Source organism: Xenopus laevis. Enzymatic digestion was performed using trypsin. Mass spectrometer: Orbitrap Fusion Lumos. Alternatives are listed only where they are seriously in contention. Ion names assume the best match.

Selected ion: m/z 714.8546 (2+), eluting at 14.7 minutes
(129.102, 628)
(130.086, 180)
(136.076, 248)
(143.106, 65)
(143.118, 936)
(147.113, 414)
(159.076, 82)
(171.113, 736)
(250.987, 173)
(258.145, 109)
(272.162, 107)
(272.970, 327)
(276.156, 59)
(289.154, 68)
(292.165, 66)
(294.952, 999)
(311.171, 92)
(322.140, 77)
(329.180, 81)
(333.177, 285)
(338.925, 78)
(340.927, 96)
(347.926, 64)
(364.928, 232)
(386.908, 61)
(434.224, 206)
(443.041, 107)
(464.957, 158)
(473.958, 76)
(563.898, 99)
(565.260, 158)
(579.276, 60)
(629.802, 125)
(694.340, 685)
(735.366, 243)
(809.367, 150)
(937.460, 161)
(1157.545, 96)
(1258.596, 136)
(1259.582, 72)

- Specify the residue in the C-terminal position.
  Lysine (K)

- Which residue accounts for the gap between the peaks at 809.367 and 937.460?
  The gap is 128.093, which matches lysine (K), residue mass 128.095.

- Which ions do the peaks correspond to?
  147.113 y1 +K, 276.156 y2 +E, 333.177 y3 +G, 434.224 y4 +T, 694.340 y6 +PY, 809.367 y7 +D, 937.460 y8 +K, 1157.545 y10 +GY, 579.276 y10^2+, 1258.596 y11 +T, 629.802 y11^2+, 171.113 b2 +AV, 272.162 b3 +T, 329.180 b4 +G, 735.366 b7 +YKD, 129.102 y1-H2O, 130.086 y1-NH3, 258.145 y2-H2O, 311.171 b4-H2O, 143.118 a2, 159.076 internal TG, 292.165 internal YK, 322.140 internal TGY, 136.076 imm Y

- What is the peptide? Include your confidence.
  * AVTGYKDPYTGEK (confidence 99%)

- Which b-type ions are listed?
  b2, b3, b4 and b7.

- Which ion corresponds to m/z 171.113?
  The ion b2 accounts for m/z 171.113: the first 2 residues (AV), charge 1+.